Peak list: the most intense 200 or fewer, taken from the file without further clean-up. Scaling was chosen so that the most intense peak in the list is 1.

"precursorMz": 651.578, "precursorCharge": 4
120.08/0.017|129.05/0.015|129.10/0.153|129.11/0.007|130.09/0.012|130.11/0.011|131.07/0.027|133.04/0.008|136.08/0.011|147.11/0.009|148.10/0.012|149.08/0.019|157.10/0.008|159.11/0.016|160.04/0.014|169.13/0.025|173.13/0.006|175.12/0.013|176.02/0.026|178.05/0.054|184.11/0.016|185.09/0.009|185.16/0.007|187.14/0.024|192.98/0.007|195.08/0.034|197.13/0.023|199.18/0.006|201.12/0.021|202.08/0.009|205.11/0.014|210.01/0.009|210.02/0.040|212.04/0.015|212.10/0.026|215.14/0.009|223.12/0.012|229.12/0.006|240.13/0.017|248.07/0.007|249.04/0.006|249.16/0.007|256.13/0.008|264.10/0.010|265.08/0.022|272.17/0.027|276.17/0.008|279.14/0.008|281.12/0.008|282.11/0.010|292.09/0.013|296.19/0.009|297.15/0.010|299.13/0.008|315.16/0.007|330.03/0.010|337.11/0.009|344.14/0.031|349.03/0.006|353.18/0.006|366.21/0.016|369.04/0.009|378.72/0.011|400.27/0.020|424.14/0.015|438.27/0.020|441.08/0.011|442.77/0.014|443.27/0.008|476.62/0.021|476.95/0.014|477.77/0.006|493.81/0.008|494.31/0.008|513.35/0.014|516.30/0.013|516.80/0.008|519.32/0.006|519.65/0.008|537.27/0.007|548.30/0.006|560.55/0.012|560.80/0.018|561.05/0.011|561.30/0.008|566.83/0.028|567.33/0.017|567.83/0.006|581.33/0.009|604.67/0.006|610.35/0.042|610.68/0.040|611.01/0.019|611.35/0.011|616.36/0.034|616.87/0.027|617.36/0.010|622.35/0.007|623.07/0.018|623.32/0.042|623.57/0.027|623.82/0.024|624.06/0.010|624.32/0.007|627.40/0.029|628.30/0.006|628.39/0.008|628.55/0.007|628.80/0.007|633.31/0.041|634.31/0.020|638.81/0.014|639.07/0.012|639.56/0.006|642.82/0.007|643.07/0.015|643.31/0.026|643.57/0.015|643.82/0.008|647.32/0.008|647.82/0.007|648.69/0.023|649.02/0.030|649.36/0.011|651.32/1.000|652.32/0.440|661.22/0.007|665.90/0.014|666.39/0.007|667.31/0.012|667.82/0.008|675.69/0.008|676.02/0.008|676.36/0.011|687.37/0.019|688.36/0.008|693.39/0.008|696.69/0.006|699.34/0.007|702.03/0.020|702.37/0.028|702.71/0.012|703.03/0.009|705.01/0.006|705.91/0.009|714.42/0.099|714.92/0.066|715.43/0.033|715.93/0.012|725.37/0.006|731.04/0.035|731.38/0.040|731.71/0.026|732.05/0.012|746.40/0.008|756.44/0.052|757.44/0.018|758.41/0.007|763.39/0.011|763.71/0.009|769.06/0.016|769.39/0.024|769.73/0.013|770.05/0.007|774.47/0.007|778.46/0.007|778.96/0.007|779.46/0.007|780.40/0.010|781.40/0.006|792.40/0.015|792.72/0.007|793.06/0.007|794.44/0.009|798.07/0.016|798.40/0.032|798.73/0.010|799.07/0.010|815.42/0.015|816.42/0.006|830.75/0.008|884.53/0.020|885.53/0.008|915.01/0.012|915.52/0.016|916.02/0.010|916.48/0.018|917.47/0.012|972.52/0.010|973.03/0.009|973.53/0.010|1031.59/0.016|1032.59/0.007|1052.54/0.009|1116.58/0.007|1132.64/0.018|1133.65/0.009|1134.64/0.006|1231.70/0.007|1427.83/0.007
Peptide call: NPSNSC[Carbamidomethyl]DSGEKPVVTFKENIKPR
Estimated probability: 0.99
Lower-ranked matches: none found
Mods: carbamidomethylation on C6
Elemental formula: C110H179N33O38S
Calculated monoisotopic mass: 2602.2809 Da
Share of listed intensity explained: 34%
Bond coverage: 21 of 22
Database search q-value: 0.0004
Protein match: Nonsense-mediated mRNA decay factor SMG7 (Smg7, Q5RJH6)
Taxon: Mus musculus
Neutral mass: 2602.283 Da
Order taken from the database: G9-E10
Fragment annotation: immonium F (120.08), immonium C(cam) (133.04), y1 (175.12), a2 (184.11), b2-17 (195.08), b2 (212.10), y2 (272.17), b3-18 (281.12), b3-17 (282.11), internal PVV (296.19), internal GEK-18 (297.15), b3 (299.13), internal GEK (315.16), y6^2 (378.72), y3 (400.27), y7^2 (442.77), y7^2+i (443.27), y12^3 (476.62), y12^3+i (476.95), y4 (513.35), y8^2 (516.30), y13^3 (519.32), y9^2 (566.83), y9^2+i (567.33), y9^2+2i (567.83), y15^3 (581.33), y16^3 (610.35), y16^3+i (610.68), y16^3+2i (611.01), y16^3+3i (611.35), y10^2 (616.36), y10^2+i (616.87), y22^4 (623.07), y22^4+i (623.32), y22^4+2i (623.57), y22^4+3i (623.82), y5 (627.40), y5+i (628.39), prec-17^4 (647.32), y17^3 (648.69), y17^3+i (649.02), y17^3+2i (649.36), internal PSNSC[Carbamidomethyl]D (661.22), y11^2 (665.90), y18^3 (702.03), y18^3+i (702.37), y18^3+2i (702.71), y12-17^2 (705.91), y12^2 (714.42), y12^2+i (714.92), y12^2+2i (715.43), y12^2+3i (715.93), y19^3 (731.04), y19^3+i (731.38), y19^3+2i (731.71), y19^3+3i (732.05), y6 (756.44), y6+i (757.44), y20^3 (769.06), y13^2 (778.46), y13^2+i (778.96), y13^2+2i (779.46), y21^3 (798.07), y21^3+i (798.40), y21^3+2i (798.73), y21^3+3i (799.07), y7 (884.53), y7+i (885.53), y16^2 (915.01), y16^2+i (915.52), y16^2+2i (916.02), y17^2 (972.52), y17^2+i (973.03), y17^2+2i (973.53), y8 (1031.59), y8+i (1032.59), y18^2 (1052.54), y9 (1132.64), y9+i (1133.65), y10 (1231.70), y12 (1427.83)

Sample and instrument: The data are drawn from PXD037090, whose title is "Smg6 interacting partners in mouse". Source organism: Mus musculus. Experimental condition: material: testis lysate; treatment: immunoprecipitation with anti-SMG7. The digestion used trypsin. The peptide ions were fragmented by HCD; the mass spectrometer was LTQ Orbitrap Elite.